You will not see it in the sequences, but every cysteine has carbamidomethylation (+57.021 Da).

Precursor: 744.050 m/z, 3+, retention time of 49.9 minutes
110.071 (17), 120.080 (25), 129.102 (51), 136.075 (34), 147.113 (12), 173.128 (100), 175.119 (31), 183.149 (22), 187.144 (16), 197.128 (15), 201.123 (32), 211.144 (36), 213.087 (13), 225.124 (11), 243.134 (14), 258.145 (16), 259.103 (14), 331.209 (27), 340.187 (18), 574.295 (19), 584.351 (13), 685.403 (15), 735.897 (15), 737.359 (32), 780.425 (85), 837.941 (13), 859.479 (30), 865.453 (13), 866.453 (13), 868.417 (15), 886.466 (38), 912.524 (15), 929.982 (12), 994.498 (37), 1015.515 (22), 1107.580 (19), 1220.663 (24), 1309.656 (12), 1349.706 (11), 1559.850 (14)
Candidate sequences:
  SLGNSPDPLELIEKYGADGVR: 99%
Modifications: none
Molecular formula: C97H156N26O34
Calculated mass: 2229.1277 Da
Intensity explained: 74%
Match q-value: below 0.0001
Protein's organism: Prevotella intermedia
Stretches of unproven order: S1-L2, P8-L9, G16-D18, G19-V20
Peak annotations:
110.071 17 unassigned
120.080 25 unassigned
129.102 51 unassigned
136.075 34 Y immonium
147.113 12 unassigned
173.128 100 a2
175.119 31 y1
183.149 22 int(PL-28)
187.144 16 unassigned
197.128 15 unassigned
201.123 32 b2
211.144 36 int(PL)
213.087 13 int(PD)
225.124 11 int(LE-18)
243.134 14 int(LE)
258.145 16 b3
259.103 14 int(GNS)
331.209 27 y3
340.187 18 int(PLE)
574.295 19 y6
584.351 13 unassigned
685.403 15 unassigned
735.897 15 unassigned
737.359 32 y7
780.425 85 y14(2+)
837.941 13 y15(2+)
859.479 30 unassigned
865.453 13 y8
866.453 13 y8+i
868.417 15 unassigned
886.466 38 y16(2+)
912.524 15 unassigned
929.982 12 y17(2+)
994.498 37 y9
1015.515 22 y19(2+)
1107.580 19 y10
1220.663 24 y11
1309.656 12 unassigned
1349.706 11 y12
1559.850 14 y14

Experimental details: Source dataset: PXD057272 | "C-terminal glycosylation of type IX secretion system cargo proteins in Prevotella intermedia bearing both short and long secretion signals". Organism: Prevotella intermedia ATCC 25611 = DSM 20706. The sample: strain: ATCC 25611; medium: brain-heart infusion and tryptic soy broth with hemin, vitamin K and cysteine; time: 24 h growth. Cleaved with trypsin. Acquisition instrument: Orbitrap Fusion Lumos.